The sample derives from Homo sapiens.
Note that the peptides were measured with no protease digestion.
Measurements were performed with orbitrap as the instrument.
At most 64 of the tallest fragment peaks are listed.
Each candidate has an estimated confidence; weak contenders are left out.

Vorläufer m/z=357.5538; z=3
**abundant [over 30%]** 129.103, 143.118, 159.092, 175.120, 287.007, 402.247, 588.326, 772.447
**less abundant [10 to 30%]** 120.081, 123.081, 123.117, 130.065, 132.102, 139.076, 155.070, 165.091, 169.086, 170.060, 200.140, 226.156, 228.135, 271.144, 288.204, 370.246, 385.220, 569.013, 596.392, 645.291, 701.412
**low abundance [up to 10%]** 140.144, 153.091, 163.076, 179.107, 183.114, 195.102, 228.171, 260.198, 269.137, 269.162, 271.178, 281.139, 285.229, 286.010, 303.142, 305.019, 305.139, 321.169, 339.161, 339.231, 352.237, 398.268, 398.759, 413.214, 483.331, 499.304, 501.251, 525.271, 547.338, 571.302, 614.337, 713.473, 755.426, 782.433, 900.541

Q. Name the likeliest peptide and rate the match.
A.
1) AVKALWNLR (confidence 99%)

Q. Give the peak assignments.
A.
y1 +R: 175.120
y2 +L: 288.204
y3 +N: 402.247
y4 +W: 588.326
y5 +L: 701.412
y6 +A: 772.447
y7 +K: 900.541
b4: 370.246
b5 +L: 483.331
y2-NH3: 271.178
y3-NH3: 385.220
y4-NH3: 571.302
y6-NH3: 755.426
b4-H2O: 352.237
a2: 143.118
int. KA: 200.140
int. NL: 228.135
int. VK: 228.171
int. KALW: 499.304
immonium W: 159.092